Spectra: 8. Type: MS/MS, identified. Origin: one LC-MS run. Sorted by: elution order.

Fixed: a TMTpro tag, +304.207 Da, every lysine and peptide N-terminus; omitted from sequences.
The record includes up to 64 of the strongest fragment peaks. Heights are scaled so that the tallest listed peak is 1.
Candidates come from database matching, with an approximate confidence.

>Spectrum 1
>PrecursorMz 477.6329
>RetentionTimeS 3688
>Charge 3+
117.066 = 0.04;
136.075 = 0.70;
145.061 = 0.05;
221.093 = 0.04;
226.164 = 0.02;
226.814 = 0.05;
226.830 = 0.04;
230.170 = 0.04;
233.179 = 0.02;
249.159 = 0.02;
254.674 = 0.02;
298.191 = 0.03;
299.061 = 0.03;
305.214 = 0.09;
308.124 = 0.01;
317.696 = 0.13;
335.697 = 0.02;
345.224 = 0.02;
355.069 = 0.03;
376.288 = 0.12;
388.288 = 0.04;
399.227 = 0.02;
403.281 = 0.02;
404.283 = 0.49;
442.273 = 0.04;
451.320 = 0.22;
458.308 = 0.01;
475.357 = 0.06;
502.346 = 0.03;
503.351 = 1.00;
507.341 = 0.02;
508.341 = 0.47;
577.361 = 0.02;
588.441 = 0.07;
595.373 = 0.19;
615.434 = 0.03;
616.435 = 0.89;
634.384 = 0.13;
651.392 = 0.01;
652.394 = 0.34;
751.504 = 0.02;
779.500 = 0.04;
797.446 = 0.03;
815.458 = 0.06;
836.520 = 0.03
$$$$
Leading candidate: VVLYGSGK
Match confidence: 99%
Close rivals: none in contention
Monoisotopic mass: 1429.8790 Da
Explained intensity: 92%
Bonds covered: 7 of 7
Measured neutral mass: 1429.877 Da
Labelled peaks: int GS-CO (117.066), imm(Y) (136.075), int GS (145.061), int YG (221.093), y1++ (226.164), y2++ (254.674), y3++ (298.191), whole tag (305.214), int YGS (308.124), y4-H2O++ (317.696), a1+ (376.288), y5-H2O++ (399.227), b1+ (404.283), y1+ (451.320), a2+ (475.357), b2+ (503.351), y2+ (508.341), y3-H2O+ (577.361), a3+ (588.441), y3+ (595.373), b3+ (616.435), y4-H2O+ (634.384), y4+ (652.394), a4+ (751.504), b4+ (779.500), y5-H2O+ (797.446), y5+ (815.458), b5+ (836.520)

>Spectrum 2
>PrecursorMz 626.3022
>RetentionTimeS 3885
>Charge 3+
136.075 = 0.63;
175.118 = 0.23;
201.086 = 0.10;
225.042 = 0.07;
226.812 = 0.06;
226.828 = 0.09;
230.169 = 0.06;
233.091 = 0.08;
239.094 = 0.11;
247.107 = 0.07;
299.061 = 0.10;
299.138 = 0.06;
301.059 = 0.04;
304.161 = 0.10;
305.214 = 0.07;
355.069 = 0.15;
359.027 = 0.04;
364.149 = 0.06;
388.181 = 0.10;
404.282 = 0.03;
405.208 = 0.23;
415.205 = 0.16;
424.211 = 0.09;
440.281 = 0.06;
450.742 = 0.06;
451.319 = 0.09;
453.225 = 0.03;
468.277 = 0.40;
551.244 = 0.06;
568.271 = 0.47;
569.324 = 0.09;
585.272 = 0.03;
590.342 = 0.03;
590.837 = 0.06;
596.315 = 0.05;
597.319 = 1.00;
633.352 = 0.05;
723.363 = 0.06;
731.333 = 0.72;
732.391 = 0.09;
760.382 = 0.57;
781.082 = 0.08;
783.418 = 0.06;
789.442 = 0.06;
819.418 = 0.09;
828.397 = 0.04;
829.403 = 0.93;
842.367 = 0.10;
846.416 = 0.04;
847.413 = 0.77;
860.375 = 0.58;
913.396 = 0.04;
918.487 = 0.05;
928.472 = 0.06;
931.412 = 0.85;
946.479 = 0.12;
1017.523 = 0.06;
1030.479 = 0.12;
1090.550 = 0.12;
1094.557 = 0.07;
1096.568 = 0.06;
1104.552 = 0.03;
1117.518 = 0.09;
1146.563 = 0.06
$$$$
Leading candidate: YEYSVAEYYTER
Match confidence: 99%
Close rivals: none in contention
Monoisotopic mass: 1875.8851 Da
Explained intensity: 80%
Bonds covered: 11 of 11
Measured neutral mass: 1875.885 Da
Labelled peaks: imm(Y) (136.075), y1+ (175.118), int AE (201.086), y2+ (304.161), whole tag (305.214), int AEY (364.149), y3-NH3+ (388.181), y3+ (405.208), a1+ (440.281), b1+ (468.277), y4-NH3+ (551.244), y4+ (568.271), a2+ (569.324), b2+ (597.319), y5+ (731.333), a3+ (732.391), b3+ (760.382), a4+ (819.418), b4-H2O+ (829.403), y6-H2O+ (842.367), b4+ (847.413), y6+ (860.375), y7-H2O+ (913.396), a5+ (918.487), b5-H2O+ (928.472), y7+ (931.412), b5+ (946.479), b6+ (1017.523), y8+ (1030.479), y9+ (1117.518), b7+ (1146.563)

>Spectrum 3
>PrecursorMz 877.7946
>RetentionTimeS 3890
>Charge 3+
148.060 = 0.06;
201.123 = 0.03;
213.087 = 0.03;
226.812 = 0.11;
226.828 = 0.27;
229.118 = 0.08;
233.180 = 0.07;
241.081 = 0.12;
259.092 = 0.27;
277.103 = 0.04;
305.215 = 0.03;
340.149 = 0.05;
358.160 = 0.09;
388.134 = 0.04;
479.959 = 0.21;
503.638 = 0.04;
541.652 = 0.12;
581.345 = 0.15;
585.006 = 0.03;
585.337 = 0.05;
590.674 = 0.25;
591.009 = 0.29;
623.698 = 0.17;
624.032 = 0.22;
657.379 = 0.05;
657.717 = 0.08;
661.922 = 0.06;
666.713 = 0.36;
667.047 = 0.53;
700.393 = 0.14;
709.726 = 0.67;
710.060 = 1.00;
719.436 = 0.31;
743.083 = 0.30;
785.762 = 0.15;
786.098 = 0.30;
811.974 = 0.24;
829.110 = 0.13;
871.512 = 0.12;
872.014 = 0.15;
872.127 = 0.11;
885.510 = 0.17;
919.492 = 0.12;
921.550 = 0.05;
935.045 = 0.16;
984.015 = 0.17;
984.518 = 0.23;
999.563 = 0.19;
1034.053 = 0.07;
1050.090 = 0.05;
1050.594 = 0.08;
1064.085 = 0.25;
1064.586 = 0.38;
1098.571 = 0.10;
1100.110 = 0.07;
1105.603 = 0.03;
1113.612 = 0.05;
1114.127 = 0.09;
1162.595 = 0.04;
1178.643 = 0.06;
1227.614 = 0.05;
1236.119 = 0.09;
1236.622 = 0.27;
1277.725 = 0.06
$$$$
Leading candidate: RAATSVKDANFVEEVEEE
Match confidence: 99%
Close rivals: none in contention
Monoisotopic mass: 2630.3685 Da
Explained intensity: 23%
Bonds covered: 10 of 17
Measured neutral mass: 2630.362 Da
Labelled peaks: y1+ (148.060), y2-H2O+ (259.092), y2+ (277.103), whole tag (305.215), y3-H2O+ (388.134), b7++ (661.922), b8++ (719.436), b10++ (811.974), precursor-NH3+++ (872.127), b11++ (885.510), b12++ (935.045), b13++ (999.563), b14++ (1064.085), b14++ isotope (1064.586), b15++ (1113.612)

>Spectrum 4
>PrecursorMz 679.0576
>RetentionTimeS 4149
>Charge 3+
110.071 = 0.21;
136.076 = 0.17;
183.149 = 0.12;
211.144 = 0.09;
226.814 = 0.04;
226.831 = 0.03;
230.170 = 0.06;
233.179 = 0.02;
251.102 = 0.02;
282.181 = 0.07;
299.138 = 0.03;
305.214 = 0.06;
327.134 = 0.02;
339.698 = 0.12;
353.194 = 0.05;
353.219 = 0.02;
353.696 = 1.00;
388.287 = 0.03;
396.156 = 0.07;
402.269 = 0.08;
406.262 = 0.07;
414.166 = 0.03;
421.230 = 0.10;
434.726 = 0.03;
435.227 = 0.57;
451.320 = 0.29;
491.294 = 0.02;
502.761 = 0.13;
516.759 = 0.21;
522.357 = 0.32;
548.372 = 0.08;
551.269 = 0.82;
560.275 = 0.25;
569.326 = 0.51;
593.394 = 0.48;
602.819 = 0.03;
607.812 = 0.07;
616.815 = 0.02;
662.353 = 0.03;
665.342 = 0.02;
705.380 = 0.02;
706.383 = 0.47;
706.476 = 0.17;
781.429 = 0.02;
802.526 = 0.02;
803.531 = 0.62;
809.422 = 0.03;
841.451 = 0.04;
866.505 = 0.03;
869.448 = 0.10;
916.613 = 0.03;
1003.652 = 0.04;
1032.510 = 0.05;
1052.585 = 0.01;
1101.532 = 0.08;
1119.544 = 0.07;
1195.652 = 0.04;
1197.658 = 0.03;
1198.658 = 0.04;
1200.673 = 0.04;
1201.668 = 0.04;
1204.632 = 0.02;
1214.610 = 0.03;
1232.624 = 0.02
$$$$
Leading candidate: TYHYYSLPLAAK
Match confidence: 99%
Close rivals: none in contention
Monoisotopic mass: 2034.1435 Da
Explained intensity: 87%
Bonds covered: 11 of 11
Measured neutral mass: 2034.151 Da
Labelled peaks: imm(H) (110.071), imm(Y) (136.076), int LP-CO (183.149), int LP (211.144), int YS (251.102), int PLA (282.181), int YY-CO (299.138), whole tag (305.214), int YY (327.134), int PLAA (353.219), b3++ (353.696), int YYS-H2O (396.156), y5++ (402.269), b1+ (406.262), int YYS (414.166), b4++ (435.227), y1+ (451.320), b5++ (516.759), y2+ (522.357), b6-H2O++ (551.269), b6++ (560.275), b2+ (569.326), y3+ (593.394), b7-H2O++ (607.812), b7++ (616.815), b8++ (665.342), b3+ (706.383), y4+ (706.476), y5+ (803.531), a4+ (841.451), b4+ (869.448), y6+ (916.613), y7+ (1003.652), b5+ (1032.510), b6-H2O+ (1101.532), b6+ (1119.544), a7+ (1204.632), b7-H2O+ (1214.610), b7+ (1232.624)

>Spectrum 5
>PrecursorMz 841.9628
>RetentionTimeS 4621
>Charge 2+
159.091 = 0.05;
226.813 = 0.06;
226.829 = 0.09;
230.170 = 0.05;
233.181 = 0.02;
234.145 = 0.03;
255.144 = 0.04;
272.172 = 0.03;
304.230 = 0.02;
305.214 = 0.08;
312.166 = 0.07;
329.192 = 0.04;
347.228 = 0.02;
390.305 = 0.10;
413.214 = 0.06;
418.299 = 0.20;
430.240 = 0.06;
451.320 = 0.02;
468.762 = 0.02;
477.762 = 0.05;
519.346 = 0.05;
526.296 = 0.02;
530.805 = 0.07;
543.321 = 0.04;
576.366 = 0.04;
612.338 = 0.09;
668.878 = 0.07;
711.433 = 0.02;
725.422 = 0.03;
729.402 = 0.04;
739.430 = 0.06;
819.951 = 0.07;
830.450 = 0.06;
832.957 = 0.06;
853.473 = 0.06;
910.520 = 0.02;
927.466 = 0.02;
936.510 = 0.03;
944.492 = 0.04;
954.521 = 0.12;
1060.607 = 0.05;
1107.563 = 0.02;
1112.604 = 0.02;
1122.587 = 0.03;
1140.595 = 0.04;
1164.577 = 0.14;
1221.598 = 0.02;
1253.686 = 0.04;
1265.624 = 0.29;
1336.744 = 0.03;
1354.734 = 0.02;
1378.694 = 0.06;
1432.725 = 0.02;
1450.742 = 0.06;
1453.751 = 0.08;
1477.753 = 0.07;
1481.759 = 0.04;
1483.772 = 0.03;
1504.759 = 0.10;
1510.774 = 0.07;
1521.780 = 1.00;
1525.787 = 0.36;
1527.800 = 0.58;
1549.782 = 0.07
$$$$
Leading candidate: LTGYNTWLTGPR
Match confidence: 99%
Close rivals: none in contention
Monoisotopic mass: 1681.9112 Da
Explained intensity: 37%
Bonds covered: 10 of 11
Measured neutral mass: 1681.911 Da
Labelled peaks: imm(W) (159.091), y2-NH3+ (255.144), y2+ (272.172), whole tag (305.214), y3-NH3+ (312.166), y3+ (329.192), a1+ (390.305), y4-NH3+ (413.214), b1+ (418.299), y4+ (430.240), b2+ (519.346), y5-NH3+ (526.296), y5+ (543.321), b3+ (576.366), a4+ (711.433), y6+ (729.402), b4+ (739.430), y7+ (830.450), precursor-H2O++ (832.957), b5+ (853.473), y8-NH3+ (927.466), b6-H2O+ (936.510), y8+ (944.492), b6+ (954.521), y9+ (1107.563), a7+ (1112.604), b7-H2O+ (1122.587), b7+ (1140.595), y10+ (1164.577), b8+ (1253.686), y11+ (1265.624), b9+ (1354.734)

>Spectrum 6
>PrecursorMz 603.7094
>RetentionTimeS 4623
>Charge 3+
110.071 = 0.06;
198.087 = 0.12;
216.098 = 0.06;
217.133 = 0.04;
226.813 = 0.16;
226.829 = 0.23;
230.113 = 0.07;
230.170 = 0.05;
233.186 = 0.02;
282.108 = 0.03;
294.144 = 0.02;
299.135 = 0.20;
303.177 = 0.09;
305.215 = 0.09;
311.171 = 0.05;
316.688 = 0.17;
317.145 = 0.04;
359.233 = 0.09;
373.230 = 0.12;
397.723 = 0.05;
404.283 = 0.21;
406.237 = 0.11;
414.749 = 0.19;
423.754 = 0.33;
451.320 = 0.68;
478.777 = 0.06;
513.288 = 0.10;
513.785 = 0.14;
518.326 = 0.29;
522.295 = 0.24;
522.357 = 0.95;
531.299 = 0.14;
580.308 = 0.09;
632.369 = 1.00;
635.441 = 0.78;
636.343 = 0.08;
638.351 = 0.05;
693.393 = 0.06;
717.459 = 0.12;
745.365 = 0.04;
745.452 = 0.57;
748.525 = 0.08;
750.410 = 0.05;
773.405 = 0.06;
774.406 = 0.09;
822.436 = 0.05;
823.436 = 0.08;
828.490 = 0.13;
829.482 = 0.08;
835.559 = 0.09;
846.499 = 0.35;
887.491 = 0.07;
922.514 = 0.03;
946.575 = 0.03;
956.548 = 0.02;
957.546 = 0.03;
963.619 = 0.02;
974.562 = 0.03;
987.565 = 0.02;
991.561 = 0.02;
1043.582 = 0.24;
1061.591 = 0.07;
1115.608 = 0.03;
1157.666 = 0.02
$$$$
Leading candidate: VNNLTQSILAK
Match confidence: 99%
Close rivals: none in contention
Monoisotopic mass: 1808.1017 Da
Explained intensity: 65%
Bonds covered: 10 of 10
Measured neutral mass: 1808.106 Da
Labelled peaks: int QS-H2O (198.087), int QS (216.098), int TQ (230.113), int TQS-H2O (299.135), whole tag (305.215), int TQS (317.145), b1+ (404.283), y1+ (451.320), b2+ (518.326), y2+ (522.357), b3+ (632.369), y3+ (635.441), a4+ (717.459), b4+ (745.452), y4+ (748.525), b5-H2O+ (828.490), b5-NH3+ (829.482), y5+ (835.559), b5+ (846.499), b6-H2O+ (956.548), y6+ (963.619), b6+ (974.562), b7-H2O+ (1043.582), b7+ (1061.591)
Further peaks fit a co-eluting peptide: GSMIEVLHSNFIR [z=3] - b3+ (580.308), y5+ (636.343), b4+ (693.393), y6+ (773.405), b5+ (822.436)

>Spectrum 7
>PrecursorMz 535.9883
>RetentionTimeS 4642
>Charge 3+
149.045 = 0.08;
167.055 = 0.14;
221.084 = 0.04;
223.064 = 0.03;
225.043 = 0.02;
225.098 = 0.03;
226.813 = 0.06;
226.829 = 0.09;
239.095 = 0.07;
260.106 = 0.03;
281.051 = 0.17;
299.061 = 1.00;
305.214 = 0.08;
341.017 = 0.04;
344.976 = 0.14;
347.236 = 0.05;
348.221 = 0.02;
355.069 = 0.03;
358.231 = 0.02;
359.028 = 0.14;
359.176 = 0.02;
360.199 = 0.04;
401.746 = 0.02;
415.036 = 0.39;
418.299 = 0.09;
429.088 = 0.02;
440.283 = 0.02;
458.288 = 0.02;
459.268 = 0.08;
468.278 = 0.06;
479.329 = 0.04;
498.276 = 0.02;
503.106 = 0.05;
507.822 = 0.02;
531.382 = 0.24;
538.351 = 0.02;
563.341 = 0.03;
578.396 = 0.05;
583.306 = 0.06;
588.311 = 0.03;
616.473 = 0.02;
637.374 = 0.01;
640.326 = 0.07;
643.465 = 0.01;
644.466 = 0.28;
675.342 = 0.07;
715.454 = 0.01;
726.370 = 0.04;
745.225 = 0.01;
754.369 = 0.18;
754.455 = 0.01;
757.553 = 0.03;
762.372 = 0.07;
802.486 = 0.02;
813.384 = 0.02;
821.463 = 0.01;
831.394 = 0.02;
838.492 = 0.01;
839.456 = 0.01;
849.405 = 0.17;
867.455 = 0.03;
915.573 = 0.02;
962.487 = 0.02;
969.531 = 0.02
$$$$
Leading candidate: LLLISSSEVGQR
Match confidence: 99%
Close rivals: none in contention
Monoisotopic mass: 1604.9422 Da
Explained intensity: 26%
Bonds covered: 9 of 11
Measured neutral mass: 1604.943 Da
Labelled peaks: whole tag (305.214), y3+ (360.199), b1+ (418.299), y4+ (459.268), b2+ (531.382), y5+ (588.311), a3+ (616.473), b3+ (644.466), y6+ (675.342), b4+ (757.553), y7+ (762.372), y8-H2O+ (831.394), y8+ (849.405), y9+ (962.487)

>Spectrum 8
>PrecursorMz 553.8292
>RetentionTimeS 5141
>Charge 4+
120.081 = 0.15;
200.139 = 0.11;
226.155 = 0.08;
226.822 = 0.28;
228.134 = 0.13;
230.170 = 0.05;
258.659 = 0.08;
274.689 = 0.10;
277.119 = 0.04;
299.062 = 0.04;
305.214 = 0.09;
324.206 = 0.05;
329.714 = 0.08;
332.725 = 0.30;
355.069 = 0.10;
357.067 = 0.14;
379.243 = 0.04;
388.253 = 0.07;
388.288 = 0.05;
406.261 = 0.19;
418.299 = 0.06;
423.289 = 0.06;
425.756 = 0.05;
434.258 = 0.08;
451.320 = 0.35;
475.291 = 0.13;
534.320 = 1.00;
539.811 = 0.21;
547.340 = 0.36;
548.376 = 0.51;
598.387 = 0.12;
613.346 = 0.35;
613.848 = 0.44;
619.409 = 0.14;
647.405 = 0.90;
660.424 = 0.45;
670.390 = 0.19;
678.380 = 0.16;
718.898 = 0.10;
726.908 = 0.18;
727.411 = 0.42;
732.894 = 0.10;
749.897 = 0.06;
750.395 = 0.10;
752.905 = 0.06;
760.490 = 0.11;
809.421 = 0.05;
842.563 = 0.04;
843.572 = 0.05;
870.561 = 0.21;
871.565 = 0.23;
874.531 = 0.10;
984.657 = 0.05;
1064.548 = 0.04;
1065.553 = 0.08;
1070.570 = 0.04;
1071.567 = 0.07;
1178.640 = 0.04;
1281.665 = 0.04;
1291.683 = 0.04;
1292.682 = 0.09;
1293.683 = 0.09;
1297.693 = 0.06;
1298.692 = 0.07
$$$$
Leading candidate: TQLINLFEVADGKR
Match confidence: 99%
Close rivals: none in contention
Monoisotopic mass: 2211.2872 Da
Explained intensity: 42%
Bonds covered: 10 of 13
Measured neutral mass: 2211.288 Da
Labelled peaks: imm(F) (120.081), whole tag (305.214), y3++ (332.725), b1+ (406.261), y5++ (425.756), y6++ (475.291), b2+ (534.320), y7++ (539.811), y8++ (613.346), y8++ isotope (613.848), a3+ (619.409), b3+ (647.405), y10++ (726.908), b4+ (760.490), b5+ (874.531)

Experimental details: Proteins were proteolysed with trypsin. The measurements were made on Orbitrap Fusion Lumos.